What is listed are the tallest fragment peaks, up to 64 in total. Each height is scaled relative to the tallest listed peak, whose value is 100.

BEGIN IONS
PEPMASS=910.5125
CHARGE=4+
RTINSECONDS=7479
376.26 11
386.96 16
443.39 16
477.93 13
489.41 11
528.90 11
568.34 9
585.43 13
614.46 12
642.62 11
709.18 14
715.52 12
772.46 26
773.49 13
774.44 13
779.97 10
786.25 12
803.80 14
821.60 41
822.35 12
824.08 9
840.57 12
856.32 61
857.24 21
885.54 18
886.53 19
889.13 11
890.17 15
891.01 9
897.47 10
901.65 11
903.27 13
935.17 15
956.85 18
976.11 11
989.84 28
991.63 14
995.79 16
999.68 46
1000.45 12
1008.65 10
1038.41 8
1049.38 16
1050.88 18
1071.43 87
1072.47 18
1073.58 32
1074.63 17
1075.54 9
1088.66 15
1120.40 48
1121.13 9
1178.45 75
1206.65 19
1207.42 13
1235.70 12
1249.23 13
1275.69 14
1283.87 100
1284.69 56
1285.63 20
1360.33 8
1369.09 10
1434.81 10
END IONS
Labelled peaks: 376.26 [y1] | 489.41 [y2] | 568.34 [b3] | 614.46 [y8++ or b10++] | 715.52 [b4] | 772.46 [b5] | 773.49 [b5 iso1] | 821.60 [y10++] | 824.08 [y18+++] | 856.32 [y19+++] | 885.54 [b6] | 890.17 [y20+++] | 935.17 [y12++] | 956.85 [y22+++] | 991.63 [y13++] | 999.68 [b17++] | 1049.38 [y14++] | 1073.58 [b8] | 1074.63 [b8 iso1] | 1178.45 [b18++] | 1206.65 [y17++ or b19++] | 1283.87 [y19++]
Likeliest peptide: (tmt)-LPQFGISTPGSDLDINIK(tmt)GPQVC(nem)GELK(tmt)
Confidence: 99%
Formula: C155[13C]12H271N36[15N]3O48S
Monoisotopic mass: 3637.9998 Da
Intensity explained: 45%
Protein: AHNAK nucleoprotein (Ahnak, E9Q616)
Location: 5188-5214
Taxon: Mus musculus
Neutral mass: 3638.021 Da
Stretches of unproven order: L1-Q3, G10-L13, N16-I17, G19-E25

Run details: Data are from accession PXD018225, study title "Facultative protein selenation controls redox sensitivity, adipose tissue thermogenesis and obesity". Taxon: Mus musculus. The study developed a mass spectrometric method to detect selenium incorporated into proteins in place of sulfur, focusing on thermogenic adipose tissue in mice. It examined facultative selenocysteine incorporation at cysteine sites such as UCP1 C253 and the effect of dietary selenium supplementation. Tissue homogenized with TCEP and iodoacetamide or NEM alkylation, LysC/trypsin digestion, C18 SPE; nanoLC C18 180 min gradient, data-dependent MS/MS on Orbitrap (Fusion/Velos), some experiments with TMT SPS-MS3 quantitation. Protease for the digest: trypsin. Fragmentation: CID; instrument: LTQ Orbitrap Velos. MS2 resolution: low (0.5 m/z tolerance).